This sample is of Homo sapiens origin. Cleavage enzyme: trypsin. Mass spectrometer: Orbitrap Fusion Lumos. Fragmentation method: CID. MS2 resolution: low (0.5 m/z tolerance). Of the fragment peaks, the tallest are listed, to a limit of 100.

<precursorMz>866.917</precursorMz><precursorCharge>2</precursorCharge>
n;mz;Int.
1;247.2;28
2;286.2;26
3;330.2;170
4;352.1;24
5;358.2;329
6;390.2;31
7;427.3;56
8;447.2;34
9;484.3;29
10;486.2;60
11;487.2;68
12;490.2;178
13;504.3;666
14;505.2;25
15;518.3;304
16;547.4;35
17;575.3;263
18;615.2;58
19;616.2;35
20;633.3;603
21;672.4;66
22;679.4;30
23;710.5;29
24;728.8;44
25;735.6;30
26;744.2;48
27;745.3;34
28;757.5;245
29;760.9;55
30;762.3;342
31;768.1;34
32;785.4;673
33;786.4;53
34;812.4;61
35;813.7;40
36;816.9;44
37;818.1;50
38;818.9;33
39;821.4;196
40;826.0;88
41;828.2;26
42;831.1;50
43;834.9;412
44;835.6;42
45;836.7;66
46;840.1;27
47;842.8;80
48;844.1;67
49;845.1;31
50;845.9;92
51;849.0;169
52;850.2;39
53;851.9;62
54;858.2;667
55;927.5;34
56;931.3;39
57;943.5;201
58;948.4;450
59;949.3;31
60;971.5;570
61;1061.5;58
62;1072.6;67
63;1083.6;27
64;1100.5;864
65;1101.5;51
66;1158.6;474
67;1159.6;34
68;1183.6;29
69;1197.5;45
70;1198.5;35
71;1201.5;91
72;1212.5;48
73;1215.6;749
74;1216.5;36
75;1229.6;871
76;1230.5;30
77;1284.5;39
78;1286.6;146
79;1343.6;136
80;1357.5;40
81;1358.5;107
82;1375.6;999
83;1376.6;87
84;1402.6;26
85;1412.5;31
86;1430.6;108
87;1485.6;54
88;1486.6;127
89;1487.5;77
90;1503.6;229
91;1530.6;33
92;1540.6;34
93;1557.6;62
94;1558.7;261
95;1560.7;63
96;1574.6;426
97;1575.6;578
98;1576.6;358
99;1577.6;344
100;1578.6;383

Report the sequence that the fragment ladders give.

The 2+ precursor ion, m/z 866.917, has neutral mass 1731.819 Da.

The y-ion series, read from the C-terminus, with a start of 19.018 (water plus a proton):
y? 390.2: +371.2 = a gap that this step does not resolve
y? 447.2: +57.0 = G
y? 504.3: +57.1 = G
y? 633.3: +129.0 = E
y? 762.3: +129.0 = E
y? 948.4: +186.1 = W
y? 1061.5: +113.1 = L/I
y? 1158.6: +97.1 = P
y? 1215.6: +57.0 = G
y? 1375.6: +160.0 = C(+57.02)
What remains between the final y ion and the whole peptide (MH+)? 357.2 = Q with the terminal +229.16

b ladder from the N-terminus, baseline proton = 1.007:
b1 358.2: +357.2 = Q with the terminal +229.16
b2 518.3: +160.1 = C(+57.02)
b3 575.3: +57.0 = G
b4 672.4: +97.1 = P
b5 785.4: +113.0 = L/I
b6 971.5: +186.1 = W
b7 1100.5: +129.0 = E
b8 1229.6: +129.1 = E
b9 1286.6: +57.0 = G
b10 1343.6: +57.0 = G
b11 1430.6: +87.0 = S
b? 1558.7: +128.1 = perhaps Q, or A + G (order unknown)
Between the last b ion and the whole peptide (MH+ - H2O): 156.1 = R

What the steps support is (tmt)-QC(cam)GPLWEEGGS(128.1 Da)R; they leave the rest open. Mass does not tell L from I, so L stands for either.

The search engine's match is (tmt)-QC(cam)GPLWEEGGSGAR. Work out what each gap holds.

GA weighs 128.059, for the gap of 128.1.
Peptide mass: 1731.820 Da (calculated).

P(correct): 0.99
Peak annotations:
m/z 286.2: y3-NH3
m/z 330.2: a1
m/z 358.2: b1
m/z 390.2: y4
m/z 447.2: y5
m/z 486.2: y6-H2O
m/z 487.2: y6-NH3
m/z 490.2: a2
m/z 504.3: y6
m/z 505.2: y6 13C
m/z 518.3: b2
m/z 547.4: a3
m/z 575.3: b3
m/z 615.2: y7-H2O
m/z 633.3: y7
m/z 672.4: b4
m/z 744.2: y8-H2O
m/z 757.5: a5
m/z 762.3: y8
m/z 785.4: b5
m/z 786.4: b5 13C
m/z 858.2: p-H2O²⁺
m/z 931.3: y9-NH3
m/z 943.5: a6
m/z 948.4: y9
m/z 949.3: y9 13C
m/z 971.5: b6
m/z 1061.5: y10
m/z 1072.6: a7
m/z 1083.6: b7-NH3
m/z 1100.5: b7
m/z 1101.5: b7 13C
m/z 1158.6: y11
m/z 1159.6: y11 13C
m/z 1197.5: y12-H2O
m/z 1201.5: a8
m/z 1212.5: b8-NH3
m/z 1215.6: y12
m/z 1216.5: y12 13C
m/z 1229.6: b8
m/z 1230.5: b8 13C
m/z 1286.6: b9
m/z 1343.6: b10
m/z 1357.5: y13-H2O
m/z 1358.5: y13-NH3
m/z 1375.6: y13
m/z 1376.6: y13 13C
m/z 1412.5: b11-H2O
m/z 1430.6: b11
m/z 1540.6: b13-H2O
m/z 1558.7: b13